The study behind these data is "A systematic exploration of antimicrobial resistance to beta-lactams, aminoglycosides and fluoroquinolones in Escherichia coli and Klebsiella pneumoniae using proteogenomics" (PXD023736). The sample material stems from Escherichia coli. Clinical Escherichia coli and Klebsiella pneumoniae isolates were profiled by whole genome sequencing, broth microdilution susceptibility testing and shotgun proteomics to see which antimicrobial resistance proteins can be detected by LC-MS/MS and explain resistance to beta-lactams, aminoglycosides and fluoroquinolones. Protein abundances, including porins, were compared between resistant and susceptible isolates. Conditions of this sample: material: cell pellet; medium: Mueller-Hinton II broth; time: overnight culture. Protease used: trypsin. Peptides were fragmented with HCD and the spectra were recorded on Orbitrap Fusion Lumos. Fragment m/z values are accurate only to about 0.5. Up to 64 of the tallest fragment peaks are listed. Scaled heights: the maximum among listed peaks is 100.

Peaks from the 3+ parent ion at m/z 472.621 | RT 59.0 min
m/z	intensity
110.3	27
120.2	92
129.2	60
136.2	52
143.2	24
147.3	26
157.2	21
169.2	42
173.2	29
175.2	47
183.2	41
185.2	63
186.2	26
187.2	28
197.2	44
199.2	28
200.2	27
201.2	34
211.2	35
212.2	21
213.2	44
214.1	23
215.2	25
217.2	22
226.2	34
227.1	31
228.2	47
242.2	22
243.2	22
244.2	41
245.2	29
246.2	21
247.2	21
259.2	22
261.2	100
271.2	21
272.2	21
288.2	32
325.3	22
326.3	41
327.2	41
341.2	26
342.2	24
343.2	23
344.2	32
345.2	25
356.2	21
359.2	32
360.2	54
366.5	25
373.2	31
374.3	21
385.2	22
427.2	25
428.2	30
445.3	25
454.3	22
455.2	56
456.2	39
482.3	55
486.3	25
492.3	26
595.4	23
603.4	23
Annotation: 120.2 [imm(F)]; 157.2 [y(1)-H2O]; 175.2 [y(1)]; 228.2 [b(2)]; 271.2 [y(2)-NH3]; 288.2 [y(2)]; 327.2 [b(3)]; 385.2 [y(3)]; 482.3 [y(4)]; 595.4 [y(5)]
Assignment: LNVFPIHLPPLR
Est. probability: 99%
Molecular formula: C69H110N18O14
Theoretical neutral mass: 1414.8449 Da
Bonds covered: 7 of 11
Protein: Formate hydrogenlyase transcriptional activator FhlA (fhlA, P19323)
Location: 542-553
Protein's organism: Escherichia coli
Measured neutral mass: 1414.841 Da
Residues the ladder does not order: L1-N2, F4-H7